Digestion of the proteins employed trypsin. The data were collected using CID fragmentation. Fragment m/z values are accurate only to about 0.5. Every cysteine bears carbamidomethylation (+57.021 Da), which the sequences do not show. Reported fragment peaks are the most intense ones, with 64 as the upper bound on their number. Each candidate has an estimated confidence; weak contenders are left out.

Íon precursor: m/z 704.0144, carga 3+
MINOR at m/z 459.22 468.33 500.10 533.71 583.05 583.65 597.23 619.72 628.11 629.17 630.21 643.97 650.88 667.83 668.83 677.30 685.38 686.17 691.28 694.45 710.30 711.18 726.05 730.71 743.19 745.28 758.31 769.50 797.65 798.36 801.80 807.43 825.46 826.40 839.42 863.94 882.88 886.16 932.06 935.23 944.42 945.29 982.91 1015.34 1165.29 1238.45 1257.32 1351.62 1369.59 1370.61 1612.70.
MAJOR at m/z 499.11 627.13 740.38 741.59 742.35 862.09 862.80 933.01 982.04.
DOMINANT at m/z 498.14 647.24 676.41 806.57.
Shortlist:
1. YM[+15.9949]NSGPVVAMVWEGLNVVK via the M+1 peak, 30%
2. anything else, 70%
Neutral mass: 2109.021 Da (M+1 peak)
Annotated peaks: b12^2 676.41 | b18^2 982.04 | y7-H2O or b13^2 740.38 | y6 629.17 | b11^2 583.65 | b17^2 932.06 | y8 944.42 | y4 459.22 | y7 758.31 | b9 935.23 | b14^2 769.50 | b16^2 882.88 | b10^2 533.71 | b12 1351.62 | b9^2 468.33 | b11 1165.29